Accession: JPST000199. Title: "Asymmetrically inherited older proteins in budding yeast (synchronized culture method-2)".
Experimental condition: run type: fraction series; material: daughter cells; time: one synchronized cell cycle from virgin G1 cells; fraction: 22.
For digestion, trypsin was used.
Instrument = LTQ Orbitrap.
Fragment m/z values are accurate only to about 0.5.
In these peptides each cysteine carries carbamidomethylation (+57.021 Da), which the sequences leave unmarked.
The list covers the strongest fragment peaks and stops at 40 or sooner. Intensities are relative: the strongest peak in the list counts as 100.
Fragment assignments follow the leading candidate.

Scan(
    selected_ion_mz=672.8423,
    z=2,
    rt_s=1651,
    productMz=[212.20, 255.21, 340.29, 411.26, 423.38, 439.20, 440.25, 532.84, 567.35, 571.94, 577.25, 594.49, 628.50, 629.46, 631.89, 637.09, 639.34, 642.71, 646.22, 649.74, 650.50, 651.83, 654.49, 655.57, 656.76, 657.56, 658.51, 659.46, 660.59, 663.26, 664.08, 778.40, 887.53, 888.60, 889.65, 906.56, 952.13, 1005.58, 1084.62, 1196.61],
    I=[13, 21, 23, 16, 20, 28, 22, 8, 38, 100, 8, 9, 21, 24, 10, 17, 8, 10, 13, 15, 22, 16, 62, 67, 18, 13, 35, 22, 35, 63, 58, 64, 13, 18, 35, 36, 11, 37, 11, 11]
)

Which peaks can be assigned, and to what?
m/z 778.40: y7
m/z 906.56: y8
m/z 1005.58: y9
m/z 571.94: y10++
m/z 340.29: b3
m/z 439.20: b4
m/z 567.35: b5
m/z 1084.62: b10
m/z 1196.61: y11-NH3
m/z 646.22: b6-H2O
m/z 411.26: a4

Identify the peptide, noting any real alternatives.
MAHVQPASYVNK
Confidence: very strong, 99%

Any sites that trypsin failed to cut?
None.